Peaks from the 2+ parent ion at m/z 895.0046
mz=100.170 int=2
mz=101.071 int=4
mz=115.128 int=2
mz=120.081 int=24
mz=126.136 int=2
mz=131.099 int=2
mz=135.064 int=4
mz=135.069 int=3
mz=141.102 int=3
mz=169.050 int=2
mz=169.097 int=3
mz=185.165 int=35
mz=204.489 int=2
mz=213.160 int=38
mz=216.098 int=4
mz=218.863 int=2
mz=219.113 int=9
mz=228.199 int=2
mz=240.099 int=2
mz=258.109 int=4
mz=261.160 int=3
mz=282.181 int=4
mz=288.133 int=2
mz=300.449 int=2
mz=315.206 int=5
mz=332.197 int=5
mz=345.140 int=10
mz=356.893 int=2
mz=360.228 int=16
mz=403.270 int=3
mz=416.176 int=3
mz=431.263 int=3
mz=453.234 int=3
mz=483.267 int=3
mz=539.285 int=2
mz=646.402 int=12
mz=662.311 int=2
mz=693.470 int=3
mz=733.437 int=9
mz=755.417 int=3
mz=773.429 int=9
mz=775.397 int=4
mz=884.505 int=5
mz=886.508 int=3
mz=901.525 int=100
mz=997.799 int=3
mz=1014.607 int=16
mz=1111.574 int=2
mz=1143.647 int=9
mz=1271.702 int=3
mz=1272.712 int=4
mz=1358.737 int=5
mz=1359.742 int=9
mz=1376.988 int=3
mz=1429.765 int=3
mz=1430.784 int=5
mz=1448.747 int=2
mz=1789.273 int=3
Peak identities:
y8	901.525
b2	213.160
a2	185.165
imm F	120.081
b3	360.228
y9	1014.607
y5	646.402
SQE internal	345.140
FA internal	219.113
y6	733.437
y10	1143.647
LFA internal	332.197
y8-17	884.505
y12	1358.737
imm Q	101.071
SQ internal	216.098
b7	775.397
IPA internal	282.181
QE internal	258.109
y11+i	1272.712
b4	431.263
PA internal	169.097
PA-28 internal	141.102
LF internal	261.160
ASQE internal	416.176
y11	1271.702
y13	1429.765
a4	403.270
QE-18 internal	240.099
Sequence: VLFASQEIPASPFRVK [near certain]
Chemical formula: C84H133N21O22
Cleavages seen: 9 of 15
Protein: Filamin-B (Flnb, Q80X90)
Species: Mus musculus
Order taken from the database: V1-L2, P9-A10, P12-K16

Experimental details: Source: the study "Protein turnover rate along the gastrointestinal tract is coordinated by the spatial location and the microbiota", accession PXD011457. Sample organism: Mus musculus. The sample: fraction: SAX fraction pH 11. Proteins were proteolysed with trypsin. Ions fragmented via HCD.